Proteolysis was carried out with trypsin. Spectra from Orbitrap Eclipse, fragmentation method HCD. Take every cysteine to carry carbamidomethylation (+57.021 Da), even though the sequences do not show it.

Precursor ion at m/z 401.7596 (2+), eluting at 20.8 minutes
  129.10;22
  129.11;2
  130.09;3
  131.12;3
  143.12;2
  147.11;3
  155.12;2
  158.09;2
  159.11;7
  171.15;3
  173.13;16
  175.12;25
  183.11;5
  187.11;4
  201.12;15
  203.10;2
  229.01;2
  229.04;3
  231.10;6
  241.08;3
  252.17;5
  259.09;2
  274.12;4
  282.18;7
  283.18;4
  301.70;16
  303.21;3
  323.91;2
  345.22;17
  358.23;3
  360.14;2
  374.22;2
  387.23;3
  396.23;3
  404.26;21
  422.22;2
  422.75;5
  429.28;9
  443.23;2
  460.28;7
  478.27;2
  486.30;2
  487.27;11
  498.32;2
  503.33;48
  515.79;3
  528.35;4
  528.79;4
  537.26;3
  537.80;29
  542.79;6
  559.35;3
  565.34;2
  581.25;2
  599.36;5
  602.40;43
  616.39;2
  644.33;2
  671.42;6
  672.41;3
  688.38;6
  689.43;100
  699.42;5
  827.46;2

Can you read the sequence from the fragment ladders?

Precursor record: m/z 401.7596 | charge 2+ | neutral mass 801.505 Da.

y ladder (C-terminus first), start = water + proton (19.018):
y1 175.12: +156.10 = R
y2 303.21: +128.09 = K
y3 404.26: +101.05 = T
y4 503.33: +99.07 = V
y5 602.40: +99.07 = V
y6 689.43: +87.03 = S
Difference between MH+ and the last y ion: 113.08 = L/I

ISVVTKR is the matched peptide, and its calculated mass is 801.507 Da. Telling L from I takes more than these masses.

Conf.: 0.99
Labelled peaks: 175.12 [y1], 303.21 [y2], 404.26 [y3], 503.33 [y4], 252.17 [y4^2], 602.40 [y5], 301.70 [y5^2], 689.43 [y6], 345.22 [y6^2], 201.12 [b2], 158.09 [y1-NH3], 387.23 [y3-NH3], 486.30 [y4-NH3], 671.42 [y6-H2O], 672.41 [y6-NH3], 183.11 [b2-H2O], 282.18 [b3-H2O], 173.13 [a2], 159.11 [int. SV-CO], 187.11 [int. SV], 129.11 [imm R]